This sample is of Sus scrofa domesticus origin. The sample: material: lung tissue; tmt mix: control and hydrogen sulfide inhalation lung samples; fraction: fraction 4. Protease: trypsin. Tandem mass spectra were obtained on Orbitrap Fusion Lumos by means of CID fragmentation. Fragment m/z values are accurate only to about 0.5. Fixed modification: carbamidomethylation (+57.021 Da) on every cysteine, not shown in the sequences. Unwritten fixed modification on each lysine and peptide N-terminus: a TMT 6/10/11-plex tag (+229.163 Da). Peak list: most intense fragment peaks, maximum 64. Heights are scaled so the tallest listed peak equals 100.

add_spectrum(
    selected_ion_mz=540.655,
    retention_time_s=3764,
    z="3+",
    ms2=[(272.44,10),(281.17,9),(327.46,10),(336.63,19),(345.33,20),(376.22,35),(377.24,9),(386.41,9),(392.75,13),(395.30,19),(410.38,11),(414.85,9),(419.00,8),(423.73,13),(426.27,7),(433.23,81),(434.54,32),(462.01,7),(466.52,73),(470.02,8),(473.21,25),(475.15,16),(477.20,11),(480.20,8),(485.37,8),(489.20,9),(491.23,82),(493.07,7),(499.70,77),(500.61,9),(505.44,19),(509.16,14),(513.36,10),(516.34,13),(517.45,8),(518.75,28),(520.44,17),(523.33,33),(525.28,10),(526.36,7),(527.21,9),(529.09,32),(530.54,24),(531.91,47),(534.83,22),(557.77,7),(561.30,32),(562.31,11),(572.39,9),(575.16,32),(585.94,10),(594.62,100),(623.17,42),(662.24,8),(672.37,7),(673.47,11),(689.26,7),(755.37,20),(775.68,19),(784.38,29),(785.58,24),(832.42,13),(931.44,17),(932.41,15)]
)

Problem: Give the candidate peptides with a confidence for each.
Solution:
1. LGVVDAFQQGK | 0.99

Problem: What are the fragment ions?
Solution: {"376.22": "y1+", "433.23": "y2+", "561.30": "y3+", "281.17": "y3++", "689.26": "y4+", "345.33": "y4++", "419.00": "y5++", "784.38": "b6+", "392.75": "b6++", "931.44": "b7+", "466.52": "b7++", "530.54": "b8++", "594.62": "b9++", "623.17": "b10++", "672.37": "y4-NH3+", "534.83": "prec-H2O+++", "377.24": "y1+ isotope", "562.31": "y3+ isotope"}

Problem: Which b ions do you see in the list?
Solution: b6, b7, b8, b9 and b10.

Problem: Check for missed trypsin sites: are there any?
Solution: No missed cleavages.

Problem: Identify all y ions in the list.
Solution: y1, y2, y3, y4 and y5.